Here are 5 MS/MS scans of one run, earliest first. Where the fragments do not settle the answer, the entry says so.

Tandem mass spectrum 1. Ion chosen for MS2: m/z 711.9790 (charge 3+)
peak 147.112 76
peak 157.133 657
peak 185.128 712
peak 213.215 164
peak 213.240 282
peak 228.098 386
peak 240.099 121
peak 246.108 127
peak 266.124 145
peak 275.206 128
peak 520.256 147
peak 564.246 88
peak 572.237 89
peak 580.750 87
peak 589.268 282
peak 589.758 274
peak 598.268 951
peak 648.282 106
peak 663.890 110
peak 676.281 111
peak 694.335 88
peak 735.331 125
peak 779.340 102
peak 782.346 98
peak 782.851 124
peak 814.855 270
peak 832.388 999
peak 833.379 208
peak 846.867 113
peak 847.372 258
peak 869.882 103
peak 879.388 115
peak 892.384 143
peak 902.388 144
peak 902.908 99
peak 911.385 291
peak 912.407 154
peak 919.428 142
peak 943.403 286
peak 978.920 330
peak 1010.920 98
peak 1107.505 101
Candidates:
#1 LAEQAERYDEM[Oxidation]AEC[Carbamidomethyl]M[Oxidation]KK (very likely, 90%)
Mods: oxidation on M11, carbamidomethylation on C14 and oxidation on M15
Cleavages seen: 5 of 16
Protein's organism: Dreissena polymorpha
Residues the ladder does not order: E3-M11, A12-M15
Annotated peaks:
  147.112 y1
  157.133 a2
  185.128 b2
  275.206 y2
  782.346 y6
  911.385 y7-18
  978.920 y16-64^2
  1010.920 y16^2

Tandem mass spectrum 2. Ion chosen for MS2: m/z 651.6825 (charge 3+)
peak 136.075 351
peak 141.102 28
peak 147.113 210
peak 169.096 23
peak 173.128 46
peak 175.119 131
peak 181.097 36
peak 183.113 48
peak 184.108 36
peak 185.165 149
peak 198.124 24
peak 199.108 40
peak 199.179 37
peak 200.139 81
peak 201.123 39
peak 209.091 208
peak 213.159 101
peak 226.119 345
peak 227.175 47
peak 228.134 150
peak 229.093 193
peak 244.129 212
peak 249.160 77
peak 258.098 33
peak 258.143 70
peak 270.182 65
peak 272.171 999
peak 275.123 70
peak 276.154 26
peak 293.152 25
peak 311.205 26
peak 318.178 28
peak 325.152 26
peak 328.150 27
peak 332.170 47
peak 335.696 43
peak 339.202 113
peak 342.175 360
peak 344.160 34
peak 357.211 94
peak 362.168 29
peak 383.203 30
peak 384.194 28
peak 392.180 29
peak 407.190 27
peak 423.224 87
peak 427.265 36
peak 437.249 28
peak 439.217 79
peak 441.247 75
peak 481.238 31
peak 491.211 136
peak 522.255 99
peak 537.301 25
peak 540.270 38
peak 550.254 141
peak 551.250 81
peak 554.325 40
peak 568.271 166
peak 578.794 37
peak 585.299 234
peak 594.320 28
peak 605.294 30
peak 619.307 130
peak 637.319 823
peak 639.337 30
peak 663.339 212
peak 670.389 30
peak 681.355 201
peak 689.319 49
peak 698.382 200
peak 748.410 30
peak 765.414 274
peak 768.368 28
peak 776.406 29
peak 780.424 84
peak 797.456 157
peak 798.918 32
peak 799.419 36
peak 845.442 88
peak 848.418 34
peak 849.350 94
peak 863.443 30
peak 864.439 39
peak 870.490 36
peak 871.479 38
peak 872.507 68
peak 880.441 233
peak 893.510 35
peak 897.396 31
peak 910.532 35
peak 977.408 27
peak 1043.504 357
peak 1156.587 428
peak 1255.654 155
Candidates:
#1 DKLNNLVLYDKPTYEK (near certain, 99%)
Mods: none
Cleavages seen: 13 of 15
Protein's organism: Dreissena polymorpha
Residues the ladder does not order: D1-K2
Annotated peaks:
  136.075 Y immonium
  147.113 y1
  181.097 int(PT-18)
  185.165 int(LV-28)
  199.108 int(PT)
  200.139 int(LN-28)
  213.159 int(LV)
  226.119 b2-18
  228.134 int(LN)
  229.093 int(NN)
  244.129 b2
  258.143 y2-18
  276.154 y2
  293.152 b5^2
  339.202 b3-18
  342.175 int(LNN)
  344.160 int(PTY-18)
  357.211 b3
  362.168 int(PTY)
  392.180 int(LYD)
  407.190 int(YDK)
  439.217 y3
  441.247 int(NNLV)
  491.211 int(PTYE)
  522.255 y8^2
  537.301 b9^2
  540.270 y4
  568.271 b5-17
  578.794 y9^2
  585.299 b5
  619.307 y5-18
  637.319 y5
  670.389 a6
  681.355 b6-17
  698.382 b6
  765.414 y6
  780.424 b7-17
  797.456 b7
  798.918 y13^2
  799.419 y13^2 M+1
  880.441 y7
  893.510 b8-17
  910.532 b8
  1043.504 y8
  1156.587 y9
  1255.654 y10

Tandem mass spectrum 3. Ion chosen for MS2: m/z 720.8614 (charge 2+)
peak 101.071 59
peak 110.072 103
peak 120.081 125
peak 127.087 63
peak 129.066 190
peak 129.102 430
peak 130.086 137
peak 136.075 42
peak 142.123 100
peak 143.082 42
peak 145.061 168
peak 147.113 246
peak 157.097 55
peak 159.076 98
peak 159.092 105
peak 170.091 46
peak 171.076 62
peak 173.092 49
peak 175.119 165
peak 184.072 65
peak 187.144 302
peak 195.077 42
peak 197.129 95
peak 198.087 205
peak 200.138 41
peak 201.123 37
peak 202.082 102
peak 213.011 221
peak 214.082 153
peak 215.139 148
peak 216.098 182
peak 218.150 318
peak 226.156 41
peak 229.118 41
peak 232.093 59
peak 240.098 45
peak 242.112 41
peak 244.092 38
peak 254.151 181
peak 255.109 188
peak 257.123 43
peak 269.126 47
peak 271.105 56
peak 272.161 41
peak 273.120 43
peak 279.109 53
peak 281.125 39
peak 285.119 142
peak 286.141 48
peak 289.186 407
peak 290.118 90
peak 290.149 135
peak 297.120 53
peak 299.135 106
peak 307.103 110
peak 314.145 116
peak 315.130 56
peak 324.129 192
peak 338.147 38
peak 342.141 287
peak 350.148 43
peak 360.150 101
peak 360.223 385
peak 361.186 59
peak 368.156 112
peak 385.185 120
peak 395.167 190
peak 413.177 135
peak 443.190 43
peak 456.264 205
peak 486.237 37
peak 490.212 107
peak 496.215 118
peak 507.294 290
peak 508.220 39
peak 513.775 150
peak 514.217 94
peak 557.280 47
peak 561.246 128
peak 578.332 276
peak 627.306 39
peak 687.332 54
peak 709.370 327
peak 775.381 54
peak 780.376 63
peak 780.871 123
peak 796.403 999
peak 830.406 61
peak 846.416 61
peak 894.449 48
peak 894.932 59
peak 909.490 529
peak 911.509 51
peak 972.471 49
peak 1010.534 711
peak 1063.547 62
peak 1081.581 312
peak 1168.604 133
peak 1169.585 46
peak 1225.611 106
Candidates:
#1 AGSGSATLSMAFAAAK (near certain, 99%)
Mods: none
Cleavages seen: 14 of 15
Protein's organism: Dreissena polymorpha
Residues the ladder does not order: A1-G2
Annotated peaks:
  101.071 a2
  120.081 F immonium
  129.066 b2
  129.102 y1-18
  130.086 y1-17
  143.082 int(AA)
  145.061 int(GS)
  147.113 y1
  159.076 int(SA)
  173.092 int(AT)
  184.072 int(GSG-18)
  187.144 int(TL-28)
  197.129 int(TL-18)
  198.087 b3-18
  200.138 y2-18
  201.123 y2-17
  202.082 int(GSG)
  214.082 int(SGS-18)
  215.139 int(TL)
  216.098 b3
  218.150 y2
  232.093 int(SGS)
  255.109 b4-18
  272.161 y3-17
  273.120 b4
  289.186 y3
  290.118 int(SMA)
  290.149 int(AFA)
  342.141 b5-18
  360.150 b5
  360.223 y4
  361.186 int(AFAA)
  413.177 b6-18
  507.294 y5
  514.217 b7-18
  578.332 y6
  627.306 b8-18
  709.370 y7
  796.403 y8
  909.490 y9
  1010.534 y10
  1063.547 y11-18
  1081.581 y11
  1168.604 y12
  1225.611 y13

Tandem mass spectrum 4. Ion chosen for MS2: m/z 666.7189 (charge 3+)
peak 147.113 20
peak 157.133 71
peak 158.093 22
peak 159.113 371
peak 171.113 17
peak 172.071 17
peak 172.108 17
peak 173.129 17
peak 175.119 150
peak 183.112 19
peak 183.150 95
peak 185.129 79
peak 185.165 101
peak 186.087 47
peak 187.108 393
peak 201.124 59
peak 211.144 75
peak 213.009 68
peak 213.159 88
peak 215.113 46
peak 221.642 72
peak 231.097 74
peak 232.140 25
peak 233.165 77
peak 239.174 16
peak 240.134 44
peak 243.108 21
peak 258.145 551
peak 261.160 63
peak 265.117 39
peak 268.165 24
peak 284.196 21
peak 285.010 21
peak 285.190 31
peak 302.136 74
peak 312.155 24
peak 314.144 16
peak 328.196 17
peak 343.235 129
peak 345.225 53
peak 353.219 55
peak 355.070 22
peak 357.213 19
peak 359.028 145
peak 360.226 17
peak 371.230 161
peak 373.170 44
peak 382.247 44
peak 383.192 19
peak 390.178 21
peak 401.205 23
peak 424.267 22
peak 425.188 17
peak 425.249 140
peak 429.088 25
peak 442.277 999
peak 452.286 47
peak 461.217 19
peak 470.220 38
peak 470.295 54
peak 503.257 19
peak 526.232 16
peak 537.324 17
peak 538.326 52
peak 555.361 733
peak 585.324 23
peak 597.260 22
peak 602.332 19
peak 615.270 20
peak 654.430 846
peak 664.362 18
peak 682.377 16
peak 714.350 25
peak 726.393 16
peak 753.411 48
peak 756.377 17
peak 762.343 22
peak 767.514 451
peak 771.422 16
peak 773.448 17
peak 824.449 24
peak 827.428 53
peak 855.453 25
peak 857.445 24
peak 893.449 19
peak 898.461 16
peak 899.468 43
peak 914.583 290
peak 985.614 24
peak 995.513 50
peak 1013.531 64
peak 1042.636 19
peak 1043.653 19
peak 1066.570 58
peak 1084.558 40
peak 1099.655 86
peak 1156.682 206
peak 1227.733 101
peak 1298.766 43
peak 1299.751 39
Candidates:
#1 SVAIVTEAAGGGAFLVLPLGR (near certain, 99%)
Mods: none
Cleavages seen: 18 of 20
Protein's organism: Dreissena polymorpha
Residues the ladder does not order: S1-V2, T6-E7
Annotated peaks:
  157.133 int(AI-28)
  158.093 y1-17
  159.113 a2
  171.113 int(VA)
  172.071 int(GGG)
  173.129 int(VT-28)
  175.119 y1
  183.112 int(VT-18)
  183.150 int(LP-28)
  185.129 int(AI)
  185.165 int(IV-28)
  186.087 int(AGG)
  187.108 b2
  201.124 int(VT)
  211.144 int(LP)
  213.159 int(IV)
  215.113 y2-17
  221.642 y4^2
  231.097 int(TE)
  232.140 y2
  233.165 int(FL-28)
  240.134 b3-18
  243.108 int(AGGG)
  258.145 b3
  261.160 int(FL)
  268.165 int(PLG)
  284.196 int(VAI)
  302.136 int(TEA)
  328.196 y3-17
  343.235 a4
  345.225 y3
  353.219 b4-18
  360.226 int(FLV)
  371.230 b4
  373.170 int(TEAA)
  401.205 int(VTEA)
  424.267 y4-18
  425.249 y4-17
  442.277 y4
  452.286 b5-18
  470.295 b5
  538.326 y5-17
  555.361 y5
  654.430 y6
  682.377 b7-18
  753.411 b8-18
  767.514 y7
  771.422 b8
  824.449 b9-18
  914.583 y8
  985.614 y9
  995.513 b12-18
  1013.531 b12
  1042.636 y10
  1084.558 b13
  1099.655 y11
  1156.682 y12
  1227.733 y13
  1298.766 y14

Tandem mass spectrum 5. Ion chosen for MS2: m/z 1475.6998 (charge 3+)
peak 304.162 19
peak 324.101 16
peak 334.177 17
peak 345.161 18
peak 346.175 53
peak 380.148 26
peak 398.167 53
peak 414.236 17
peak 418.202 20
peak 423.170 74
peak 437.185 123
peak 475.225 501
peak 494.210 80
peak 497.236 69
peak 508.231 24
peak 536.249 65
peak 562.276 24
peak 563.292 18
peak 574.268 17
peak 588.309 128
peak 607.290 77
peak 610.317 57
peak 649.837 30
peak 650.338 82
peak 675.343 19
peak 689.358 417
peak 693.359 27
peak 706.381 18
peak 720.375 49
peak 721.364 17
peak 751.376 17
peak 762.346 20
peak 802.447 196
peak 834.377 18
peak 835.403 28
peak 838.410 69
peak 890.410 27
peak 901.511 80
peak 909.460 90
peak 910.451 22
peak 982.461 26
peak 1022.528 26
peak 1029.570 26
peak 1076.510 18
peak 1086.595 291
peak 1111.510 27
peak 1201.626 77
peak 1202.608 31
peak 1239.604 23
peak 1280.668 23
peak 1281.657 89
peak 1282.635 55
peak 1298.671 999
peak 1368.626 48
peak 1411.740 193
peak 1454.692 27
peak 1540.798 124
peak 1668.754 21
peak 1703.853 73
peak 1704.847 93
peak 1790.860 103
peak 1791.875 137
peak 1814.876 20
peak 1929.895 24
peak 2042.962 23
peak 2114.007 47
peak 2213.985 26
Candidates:
#1 LC[Carbamidomethyl]YAALDFEQEM[Oxidation]EVAAKSSTVEKSYEMPDGQVITIGNER (likely, 70%)
#2 LC[Carbamidomethyl]YAALDFEQEMEVAAKSSTVEKSYEM[Oxidation]PDGQVITIGNER (long shot, 20%)
The doubt is over which residue is modified.
Protein's organism: Dreissena polymorpha
Annotated peaks (best match):
  304.162 y2
  324.101 int(C[Carbamidomethyl]Y)
  380.148 int(SYE)
  398.167 int(PDGQ)
  418.202 y3
  437.185 b3
  475.225 y4
  497.236 int(PDGQV)
  588.309 y5
  610.317 int(PDGQVI)
  649.837 y12^2
  689.358 y6
  802.447 y7
  901.511 y8
  1029.570 y9
  1086.595 y10
  1201.626 y11
  1280.668 y12-18
  1281.657 y12-17
  1298.671 y12

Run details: Source species: Dreissena polymorpha. Protein digestion was performed with trypsin. Measured on Q Exactive HF.